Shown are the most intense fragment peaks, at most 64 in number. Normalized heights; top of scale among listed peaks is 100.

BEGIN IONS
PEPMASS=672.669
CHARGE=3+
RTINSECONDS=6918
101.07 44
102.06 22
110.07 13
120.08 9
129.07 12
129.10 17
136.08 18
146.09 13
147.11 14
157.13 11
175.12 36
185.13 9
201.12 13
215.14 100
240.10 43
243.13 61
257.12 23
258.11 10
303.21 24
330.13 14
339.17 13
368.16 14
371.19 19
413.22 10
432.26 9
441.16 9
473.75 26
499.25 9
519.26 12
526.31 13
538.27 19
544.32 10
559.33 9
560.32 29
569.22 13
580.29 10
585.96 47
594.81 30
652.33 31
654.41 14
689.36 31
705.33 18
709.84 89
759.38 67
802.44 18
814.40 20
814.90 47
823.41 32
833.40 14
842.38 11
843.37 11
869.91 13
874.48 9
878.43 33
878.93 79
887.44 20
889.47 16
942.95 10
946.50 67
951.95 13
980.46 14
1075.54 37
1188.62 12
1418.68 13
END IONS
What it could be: no reliable match
Measured neutral mass: 2014.985 Da

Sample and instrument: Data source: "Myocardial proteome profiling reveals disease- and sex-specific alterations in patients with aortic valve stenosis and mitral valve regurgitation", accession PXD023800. The sample is from Homo sapiens. Experimental condition: run type: pooled QC; method: Q Exactive HF-X, label-free data-dependent acquisition, unfractionated. Digestion was done with trypsin. Fragmentation by HCD.